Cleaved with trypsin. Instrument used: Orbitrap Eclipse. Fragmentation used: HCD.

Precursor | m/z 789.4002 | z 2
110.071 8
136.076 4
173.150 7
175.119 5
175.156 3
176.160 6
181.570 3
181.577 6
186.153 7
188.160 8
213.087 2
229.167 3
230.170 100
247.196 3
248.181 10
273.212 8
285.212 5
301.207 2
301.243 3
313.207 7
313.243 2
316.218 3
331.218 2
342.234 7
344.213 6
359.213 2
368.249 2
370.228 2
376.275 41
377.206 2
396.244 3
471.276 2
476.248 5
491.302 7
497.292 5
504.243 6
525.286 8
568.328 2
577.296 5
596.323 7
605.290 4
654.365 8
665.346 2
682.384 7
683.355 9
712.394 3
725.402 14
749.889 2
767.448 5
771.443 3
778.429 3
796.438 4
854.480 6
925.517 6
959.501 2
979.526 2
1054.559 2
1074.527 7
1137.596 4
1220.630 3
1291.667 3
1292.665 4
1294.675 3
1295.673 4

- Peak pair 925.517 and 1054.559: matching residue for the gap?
  Here the gap is 129.042, a match for glutamate (E) with its residue mass of 129.043.

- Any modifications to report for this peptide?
  Yes. Modification list: a TMT 6/10/11-plex tag on the N-terminus, oxidation on M1, oxidation on M2 and a TMT 6/10/11-plex tag on K9.

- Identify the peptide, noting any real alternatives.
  {"[+229.1629]-M[+15.9949]M[+15.9949]EASLYDK[+229.1629]": "99%"}

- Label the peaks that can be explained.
  136.076 = imm. Y; 230.170 = cleaved tag; 376.275 = y1+; 377.206 = b1+; 491.302 = y2+; 654.365 = y3+; 767.448 = y4+; 854.480 = y5+; 925.517 = y6+; 1054.559 = y7+; 1137.596 = y8-CH4SO+

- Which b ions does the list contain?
  b1.

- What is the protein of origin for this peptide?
  Dedicator of cytokinesis protein 4 (Dock4, P59764), residues 1306 to 1314.

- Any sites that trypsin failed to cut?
  None were missed.